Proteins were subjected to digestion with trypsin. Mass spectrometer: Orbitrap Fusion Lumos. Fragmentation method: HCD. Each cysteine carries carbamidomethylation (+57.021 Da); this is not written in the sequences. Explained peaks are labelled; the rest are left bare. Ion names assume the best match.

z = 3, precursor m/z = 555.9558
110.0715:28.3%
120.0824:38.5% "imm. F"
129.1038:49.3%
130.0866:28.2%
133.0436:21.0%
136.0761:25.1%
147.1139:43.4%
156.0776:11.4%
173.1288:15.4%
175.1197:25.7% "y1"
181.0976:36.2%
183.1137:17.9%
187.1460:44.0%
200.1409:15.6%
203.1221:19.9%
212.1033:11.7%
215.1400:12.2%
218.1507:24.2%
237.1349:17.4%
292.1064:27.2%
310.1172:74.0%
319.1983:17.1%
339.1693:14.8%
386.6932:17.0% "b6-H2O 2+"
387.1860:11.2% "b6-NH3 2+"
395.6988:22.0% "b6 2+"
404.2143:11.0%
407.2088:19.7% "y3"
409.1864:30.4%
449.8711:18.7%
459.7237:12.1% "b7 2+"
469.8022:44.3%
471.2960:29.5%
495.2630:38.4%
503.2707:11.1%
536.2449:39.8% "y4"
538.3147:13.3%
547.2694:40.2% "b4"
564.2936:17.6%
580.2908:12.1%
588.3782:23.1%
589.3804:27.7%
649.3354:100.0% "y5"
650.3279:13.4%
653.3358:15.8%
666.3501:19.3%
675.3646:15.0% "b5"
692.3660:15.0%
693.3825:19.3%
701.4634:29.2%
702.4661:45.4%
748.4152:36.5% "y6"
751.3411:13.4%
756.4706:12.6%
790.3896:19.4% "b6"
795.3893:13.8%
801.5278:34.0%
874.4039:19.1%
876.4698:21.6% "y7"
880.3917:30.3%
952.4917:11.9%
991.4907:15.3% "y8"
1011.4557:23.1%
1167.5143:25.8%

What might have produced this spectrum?
RFNEKDQVLETMR [secure, 99%]
Probable co-eluting peptide: GDHVIGIVTAK/2 at m/z 555.33, with y1 = 147.1139, y2 = 218.1507, b3 = 310.1172, y3 = 319.1983, b4 = 409.1864, y6 = 588.3782, y7 = 701.4634